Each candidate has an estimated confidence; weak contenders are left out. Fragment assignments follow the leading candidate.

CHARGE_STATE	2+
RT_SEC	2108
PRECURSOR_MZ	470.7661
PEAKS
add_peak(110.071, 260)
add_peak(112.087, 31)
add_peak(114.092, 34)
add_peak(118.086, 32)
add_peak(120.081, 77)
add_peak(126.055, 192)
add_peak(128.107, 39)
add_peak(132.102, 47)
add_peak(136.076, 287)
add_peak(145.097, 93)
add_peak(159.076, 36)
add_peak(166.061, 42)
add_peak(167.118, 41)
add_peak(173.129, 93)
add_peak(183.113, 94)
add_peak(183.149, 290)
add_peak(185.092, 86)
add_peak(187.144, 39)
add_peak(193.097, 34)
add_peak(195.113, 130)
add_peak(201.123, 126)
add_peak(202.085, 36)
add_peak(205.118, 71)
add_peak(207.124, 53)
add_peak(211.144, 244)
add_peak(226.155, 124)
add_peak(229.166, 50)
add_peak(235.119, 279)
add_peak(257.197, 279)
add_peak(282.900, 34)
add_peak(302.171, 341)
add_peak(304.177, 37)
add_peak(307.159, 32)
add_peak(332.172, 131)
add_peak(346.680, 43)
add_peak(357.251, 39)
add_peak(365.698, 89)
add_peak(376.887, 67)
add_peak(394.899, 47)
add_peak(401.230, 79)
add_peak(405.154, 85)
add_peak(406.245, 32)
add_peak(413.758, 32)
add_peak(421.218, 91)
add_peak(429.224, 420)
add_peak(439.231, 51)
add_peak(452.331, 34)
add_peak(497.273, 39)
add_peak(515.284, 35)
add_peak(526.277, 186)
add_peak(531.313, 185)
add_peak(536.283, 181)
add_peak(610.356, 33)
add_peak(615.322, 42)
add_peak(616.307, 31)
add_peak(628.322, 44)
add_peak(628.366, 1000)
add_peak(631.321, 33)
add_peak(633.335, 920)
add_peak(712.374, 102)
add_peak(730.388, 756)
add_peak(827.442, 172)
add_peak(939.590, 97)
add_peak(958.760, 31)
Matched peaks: Imm-H at 110.071; y1 at 118.086; PP-28 internal at 167.118; a2 at 183.149; PS internal at 185.092; PP internal at 195.113; y2 at 205.118; PH-28 internal at 207.124; b2 at 211.144; PH internal at 235.119; y3 at 302.171; PPH internal at 332.172; y7^2 at 365.698; y4-18 at 421.218; PPPH internal at 429.224; y4 at 439.231; PPPPH internal at 526.277; y5 at 536.283; y6-18 at 615.322; y6 at 633.335; y7-18 at 712.374; y7 at 730.388; y8 at 827.442
Proposed peptides:
1) LPPPPHPSV - 0.99
PTMs: none
Formula: C45H69N11O11
Monoisotopic mass: 939.5178 Da
Explained intensity: 56%
Bonds covered: 8 of 8
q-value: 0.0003
Protein's organism: Homo sapiens
Neutral mass: 939.518 Da
Order not fixed by the main ion series: none

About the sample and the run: Origin (species): Homo sapiens. Conditions of this sample: material: lung tumor tissue; clinical group: non-small cell lung carcinoma; extract: MHC class I immunoprecipitation (W6/32), eluted peptides. The experiment did not involve protease digestion of the sample. Spectra from orbitrap.